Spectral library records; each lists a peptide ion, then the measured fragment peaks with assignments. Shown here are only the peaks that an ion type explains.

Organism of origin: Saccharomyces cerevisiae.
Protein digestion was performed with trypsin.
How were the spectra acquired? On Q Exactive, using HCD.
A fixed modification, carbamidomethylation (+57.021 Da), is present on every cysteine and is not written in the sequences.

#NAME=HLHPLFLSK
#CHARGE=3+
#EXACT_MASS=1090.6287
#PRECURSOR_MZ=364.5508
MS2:
84.082=631 [imm(K-NH3)]
86.097=998 [imm(L/I)]
101.108=34 [imm(K)]
110.072=374 [imm(H)]
120.081=534 [imm(F)]
129.103=528 [y1-H2O]
130.087=386 [y1-NH3]
147.113=490 [y1]
173.129=32 [int(LS-CO)]
183.114=40 [int(LS-H2O)]
183.149=341 [int(PL-CO)]
194.609=170 [b3^2+]
201.124=90 [int(LS)]
211.145=133 [int(PL)]
216.135=98 [y2-H2O]
223.156=90 [a2]
233.165=108 [int(LF-CO)]
234.145=420 [y2]
243.132=80 [b4^2+]
251.151=369 [b2]
261.160=115 [int(LF)]
299.677=231 [b5^2+]
330.184=33 [int(FLS-H2O)]
347.230=121 [y3]
348.192=45 [int(FLS)]
352.721=420 [y6^2+]
358.214=108 [int(PLF)]
370.199=1000 [b3-H2O]
373.212=258 [b6^2+]
388.210=333 [b3]
471.299=30 [int(PLFL)]
494.298=406 [y4]
558.329=27 [int(PLFLS)]
598.348=126 [b5]
607.382=190 [y5]
704.437=91 [y6]
745.417=119 [b6]
//
Reliability: almost certain, 99%